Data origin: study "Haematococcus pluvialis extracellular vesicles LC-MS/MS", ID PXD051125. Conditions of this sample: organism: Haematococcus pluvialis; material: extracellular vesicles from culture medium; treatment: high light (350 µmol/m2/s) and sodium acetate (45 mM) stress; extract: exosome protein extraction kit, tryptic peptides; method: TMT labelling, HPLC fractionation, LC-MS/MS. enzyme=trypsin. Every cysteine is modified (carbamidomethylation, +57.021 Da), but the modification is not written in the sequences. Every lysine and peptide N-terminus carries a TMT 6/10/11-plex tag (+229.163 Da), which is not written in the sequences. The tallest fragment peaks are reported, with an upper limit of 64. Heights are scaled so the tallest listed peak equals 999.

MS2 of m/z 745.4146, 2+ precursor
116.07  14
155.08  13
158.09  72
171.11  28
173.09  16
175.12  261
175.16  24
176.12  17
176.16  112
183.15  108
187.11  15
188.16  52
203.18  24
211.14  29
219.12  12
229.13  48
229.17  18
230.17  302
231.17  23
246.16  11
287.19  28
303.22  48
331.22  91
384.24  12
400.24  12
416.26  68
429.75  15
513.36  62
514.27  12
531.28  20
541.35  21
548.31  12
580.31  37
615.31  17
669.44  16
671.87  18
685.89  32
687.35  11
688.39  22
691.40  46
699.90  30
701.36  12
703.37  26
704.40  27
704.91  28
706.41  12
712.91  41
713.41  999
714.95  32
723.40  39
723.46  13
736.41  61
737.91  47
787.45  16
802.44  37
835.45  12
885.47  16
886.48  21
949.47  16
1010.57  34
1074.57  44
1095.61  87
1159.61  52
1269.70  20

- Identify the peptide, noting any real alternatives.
  * TPIM(ox)VATDVAAR | 99%

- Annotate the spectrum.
  158.09: y1-NH3
175.12: y1
229.13: y2-NH3
230.17: tag ion
246.16: y2
303.22: a1
331.22: b1
416.26: y4
513.36: a3
531.28: y5
541.35: b3
548.31: y11-CH4SO++
580.31: y11++
615.31: y6-NH3
688.39: b4
703.37: y7
713.41: prec-CH4SO++
723.46: b5-CH4SO
736.41: prec-H2O++
787.45: b5
802.44: y8
885.47: y9-CH4SO
949.47: y9
1010.57: b8-CH4SO
1074.57: b8
1095.61: y11-CH4SO
1159.61: y11

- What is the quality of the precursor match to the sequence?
  Computed m/z 745.4159, giving -1.8 ppm error.

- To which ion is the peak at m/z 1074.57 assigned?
  Peak m/z 1074.57 -> b8: the first 8 residues (TPIMVATD), charge 1+.